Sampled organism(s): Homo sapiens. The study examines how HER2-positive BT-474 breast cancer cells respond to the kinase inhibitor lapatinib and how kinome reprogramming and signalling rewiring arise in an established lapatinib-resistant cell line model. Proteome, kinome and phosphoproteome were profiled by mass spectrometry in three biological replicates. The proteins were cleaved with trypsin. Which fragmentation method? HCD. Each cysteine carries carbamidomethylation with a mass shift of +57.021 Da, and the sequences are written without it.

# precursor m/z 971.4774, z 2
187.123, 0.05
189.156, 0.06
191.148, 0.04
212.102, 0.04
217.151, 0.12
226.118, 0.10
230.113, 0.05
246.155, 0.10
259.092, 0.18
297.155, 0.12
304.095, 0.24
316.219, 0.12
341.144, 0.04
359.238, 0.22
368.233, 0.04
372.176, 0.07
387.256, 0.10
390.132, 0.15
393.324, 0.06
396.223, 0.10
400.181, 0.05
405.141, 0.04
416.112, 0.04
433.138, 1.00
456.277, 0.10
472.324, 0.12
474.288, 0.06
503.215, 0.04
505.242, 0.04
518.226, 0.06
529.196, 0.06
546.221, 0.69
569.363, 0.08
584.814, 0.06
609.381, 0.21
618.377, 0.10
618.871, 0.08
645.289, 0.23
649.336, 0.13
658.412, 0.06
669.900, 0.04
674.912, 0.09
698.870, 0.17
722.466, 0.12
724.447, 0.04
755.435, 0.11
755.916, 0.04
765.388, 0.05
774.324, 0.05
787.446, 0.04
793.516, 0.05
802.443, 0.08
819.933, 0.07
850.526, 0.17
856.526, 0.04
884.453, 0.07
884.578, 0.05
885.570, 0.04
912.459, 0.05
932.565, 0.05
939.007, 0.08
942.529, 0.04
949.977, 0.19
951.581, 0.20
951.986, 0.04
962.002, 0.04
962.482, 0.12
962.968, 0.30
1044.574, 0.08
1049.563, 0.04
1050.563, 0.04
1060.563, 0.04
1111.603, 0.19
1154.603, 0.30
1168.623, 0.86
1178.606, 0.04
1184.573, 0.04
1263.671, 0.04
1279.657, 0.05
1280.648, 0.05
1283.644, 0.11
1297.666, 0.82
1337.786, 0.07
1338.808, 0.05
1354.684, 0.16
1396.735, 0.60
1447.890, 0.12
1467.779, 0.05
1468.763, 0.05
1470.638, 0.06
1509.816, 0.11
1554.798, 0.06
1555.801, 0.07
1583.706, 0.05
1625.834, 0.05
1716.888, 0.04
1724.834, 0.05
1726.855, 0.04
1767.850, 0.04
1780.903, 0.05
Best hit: [Carbamyl]-MEEIVEGCTGALHILAR
Certainty: 0.99
Other possibilities: none in contention
Mods: carbamylation on the N-terminus; Chemical formula: C81H136N24O27S2; Cleavages seen: 14 of 16; Residues the ladder does not order: C8-T9, G10-A11
Peaks accounted for:
* 246.155 = y2
* 359.238 = y3
* 472.324 = y4
* 609.381 = y5
* 722.466 = y6
* 850.526 = y8
* 1111.603 = y10
* 1168.623 = y11
* 584.814 = y11^2+
* 1297.666 = y12
* 649.336 = y12^2+
* 1396.735 = y13
* 698.870 = y13^2+
* 1509.816 = y14
* 819.933 = y15^2+
* 884.453 = y16^2+
* 304.095 = b2
* 433.138 = b3
* 546.221 = b4
* 645.289 = b5
* 1470.638 = b13
* 1583.706 = b14
* 1767.850 = b16
* 1279.657 = y12-H2O
* 1280.648 = y12-NH3
* 405.141 = a3
* 518.226 = a4
* 962.968 = prec-NH3^2+
* 212.102 = internal TGA-H2O
* 230.113 = internal TGA
* 259.092 = internal EE
* 372.176 = internal EEI